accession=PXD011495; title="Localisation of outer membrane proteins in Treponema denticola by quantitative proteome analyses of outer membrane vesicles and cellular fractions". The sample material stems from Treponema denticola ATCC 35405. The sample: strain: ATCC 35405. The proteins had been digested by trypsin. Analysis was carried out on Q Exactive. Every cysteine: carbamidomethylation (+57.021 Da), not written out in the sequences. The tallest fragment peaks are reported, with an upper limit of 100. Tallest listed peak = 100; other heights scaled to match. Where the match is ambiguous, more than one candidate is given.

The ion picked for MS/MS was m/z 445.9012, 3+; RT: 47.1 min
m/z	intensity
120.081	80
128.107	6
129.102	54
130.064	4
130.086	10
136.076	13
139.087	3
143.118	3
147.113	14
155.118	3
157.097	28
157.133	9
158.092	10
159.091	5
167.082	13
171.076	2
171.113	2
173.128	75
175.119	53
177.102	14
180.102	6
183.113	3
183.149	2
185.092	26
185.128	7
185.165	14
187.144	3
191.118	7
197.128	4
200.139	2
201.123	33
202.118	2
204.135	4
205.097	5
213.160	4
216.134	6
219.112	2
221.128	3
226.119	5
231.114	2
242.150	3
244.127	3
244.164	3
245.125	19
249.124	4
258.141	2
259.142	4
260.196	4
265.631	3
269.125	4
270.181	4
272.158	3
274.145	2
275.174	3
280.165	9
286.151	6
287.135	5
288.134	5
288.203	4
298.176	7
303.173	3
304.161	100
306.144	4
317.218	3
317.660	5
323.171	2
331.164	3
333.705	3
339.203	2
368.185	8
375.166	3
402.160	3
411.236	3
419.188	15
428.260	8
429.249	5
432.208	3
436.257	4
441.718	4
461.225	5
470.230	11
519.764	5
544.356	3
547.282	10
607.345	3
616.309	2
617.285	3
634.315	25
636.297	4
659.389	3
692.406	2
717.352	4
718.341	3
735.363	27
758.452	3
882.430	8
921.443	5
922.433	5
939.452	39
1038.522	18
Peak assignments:
175.119  y1
304.161  y2
419.188  y3
547.282  y4
274.145  y4(2+)
634.315  y5
317.660  y5(2+)
735.363  y6
368.185  y6(2+)
882.430  y7
441.718  y7(2+)
939.452  y8
470.230  y8(2+)
1038.522  y9
519.764  y9(2+)
185.092  b2
298.176  b3
158.092  y1-NH3
286.151  y2-H2O
287.135  y2-NH3
402.160  y3-NH3
265.631  y4-NH3(2+)
616.309  y5-H2O
617.285  y5-NH3
717.352  y6-H2O
718.341  y6-NH3
921.443  y8-H2O
922.433  y8-NH3
461.225  y8-H2O(2+)
167.082  b2-H2O
280.165  b3-H2O
436.257  b5-H2O
157.097  a2
270.181  a3
173.128  internal SI-CO
177.102  internal GF-CO
183.113  internal SI-H2O
185.165  internal IV-CO
201.123  internal SI
205.097  internal GF
213.160  internal IV
216.134  internal SK
221.128  internal FT-CO
231.114  internal FT-H2O
244.127  internal KD
249.124  internal FT
288.134  internal GFT-H2O
306.144  internal GFT
331.164  internal SKD
432.208  internal TSKD
120.081  Imm-F
Candidate sequences:
#1 PSIVGFTSKDER, probability 0.99
Molecular formula: C58H94N16O20
Monoisotopic mass: 1334.6830 Da
Error: -0.9 ppm
Matched intensity: 73%
Backbone bonds with an ion: 10 of 11
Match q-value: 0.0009
Organism: Treponema denticola
Stretches of unproven order: P1-S2